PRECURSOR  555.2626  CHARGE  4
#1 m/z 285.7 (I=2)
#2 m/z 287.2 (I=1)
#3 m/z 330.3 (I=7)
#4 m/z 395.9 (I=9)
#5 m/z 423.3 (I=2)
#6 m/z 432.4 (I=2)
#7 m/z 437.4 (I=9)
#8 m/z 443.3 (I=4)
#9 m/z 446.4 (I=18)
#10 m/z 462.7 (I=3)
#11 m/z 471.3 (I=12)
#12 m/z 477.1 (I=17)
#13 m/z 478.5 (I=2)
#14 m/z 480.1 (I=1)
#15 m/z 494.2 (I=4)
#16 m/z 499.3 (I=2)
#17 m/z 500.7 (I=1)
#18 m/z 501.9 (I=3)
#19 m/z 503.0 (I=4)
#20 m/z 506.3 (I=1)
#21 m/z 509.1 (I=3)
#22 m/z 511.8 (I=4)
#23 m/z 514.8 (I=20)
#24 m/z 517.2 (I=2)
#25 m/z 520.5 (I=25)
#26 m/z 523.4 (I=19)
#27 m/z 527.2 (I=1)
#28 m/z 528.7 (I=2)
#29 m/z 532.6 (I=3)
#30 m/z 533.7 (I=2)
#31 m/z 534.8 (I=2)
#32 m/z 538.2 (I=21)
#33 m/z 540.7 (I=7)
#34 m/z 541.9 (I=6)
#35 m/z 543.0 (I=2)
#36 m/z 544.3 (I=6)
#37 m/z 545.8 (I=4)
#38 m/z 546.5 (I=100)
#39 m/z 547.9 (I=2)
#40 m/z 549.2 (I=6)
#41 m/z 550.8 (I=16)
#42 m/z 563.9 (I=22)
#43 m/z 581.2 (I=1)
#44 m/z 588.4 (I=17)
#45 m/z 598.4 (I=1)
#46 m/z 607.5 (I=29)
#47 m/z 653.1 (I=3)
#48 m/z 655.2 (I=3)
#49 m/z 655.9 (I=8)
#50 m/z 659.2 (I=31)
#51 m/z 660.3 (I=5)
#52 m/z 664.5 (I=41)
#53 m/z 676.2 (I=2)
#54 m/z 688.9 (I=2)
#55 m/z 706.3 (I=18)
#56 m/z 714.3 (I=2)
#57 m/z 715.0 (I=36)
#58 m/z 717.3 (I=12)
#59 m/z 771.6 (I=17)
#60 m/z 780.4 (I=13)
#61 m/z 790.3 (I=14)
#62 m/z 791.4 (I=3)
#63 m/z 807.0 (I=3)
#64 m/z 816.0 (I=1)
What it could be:
#1 [+229.1629]-EASAAMTNSSDRPC[+57.0215]QAHR [firm]
PTMs: a TMT 6/10/11-plex tag on the N-terminus and carbamidomethylation on C14
Calculated mass: 2217.0218 Da
Error: -0.2 ppm
Share of listed intensity explained: 60%
Bond coverage: 7 of 17
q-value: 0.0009
From protein: Spermatogenesis-associated serine-rich protein 2 (Spats2, Q8K1N4)
Residues: 424-441
Order taken from the database: E1-S3, S10-R18
What each peak is: 563.9 (y9²⁺); 607.5 (y10²⁺); 664.5 (y11²⁺); 715.0 (y12²⁺); 477.1 (y12³⁺); 780.4 (y13²⁺); 517.2 (b3); 588.4 (b4); 659.2 (b5); 790.3 (b6); 446.4 (b7²⁺); 546.5 (b9²⁺); 520.5 (y8²⁺ or y13³⁺); 550.8 (parent-H2O⁴⁺); 660.3 (b5 isotope); 791.4 (b6 isotope)

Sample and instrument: Sample: Mus musculus. The proteins had been digested by trypsin. Dissociation method: CID. Fragment m/z values are accurate only to about 0.5.